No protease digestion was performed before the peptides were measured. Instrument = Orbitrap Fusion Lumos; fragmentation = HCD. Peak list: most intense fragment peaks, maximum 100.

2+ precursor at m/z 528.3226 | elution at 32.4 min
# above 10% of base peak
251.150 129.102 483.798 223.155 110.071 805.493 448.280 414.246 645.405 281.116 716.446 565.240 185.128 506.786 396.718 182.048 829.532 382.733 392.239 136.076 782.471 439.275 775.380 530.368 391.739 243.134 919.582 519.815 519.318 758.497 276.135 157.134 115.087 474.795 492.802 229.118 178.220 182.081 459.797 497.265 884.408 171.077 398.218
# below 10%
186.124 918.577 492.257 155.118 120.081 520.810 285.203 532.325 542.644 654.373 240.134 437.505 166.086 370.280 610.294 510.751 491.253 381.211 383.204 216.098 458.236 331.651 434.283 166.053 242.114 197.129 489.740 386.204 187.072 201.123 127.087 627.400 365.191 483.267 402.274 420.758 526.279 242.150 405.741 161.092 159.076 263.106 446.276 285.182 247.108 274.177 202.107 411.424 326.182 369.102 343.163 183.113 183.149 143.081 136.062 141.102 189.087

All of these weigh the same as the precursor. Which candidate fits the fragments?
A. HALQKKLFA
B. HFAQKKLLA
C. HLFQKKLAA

C

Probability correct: 99%
Fragment assignments:
  110.071 H immonium
  120.081 F immonium
  143.081 y2-H2O
  157.134 internal LA-CO
  161.092 y2
  185.128 internal LA
  223.155 a2
  251.150 b2
  274.177 y3
  276.135 internal FQ
  370.280 internal KKL
  382.733 b6-H2O²⁺
  391.739 b6²⁺
  398.218 b3
  402.274 y4
  439.275 b7-H2O²⁺
  448.280 b7²⁺
  459.797 y8²⁺
  474.795 b8-H2O²⁺
  483.798 b8²⁺
  519.318 p-H2O²⁺
  519.815 p-NH3²⁺
  526.279 b4
  530.368 y5
  532.325 internal FQKK
  654.373 b5
  782.471 b6
  805.493 y7
  918.577 y8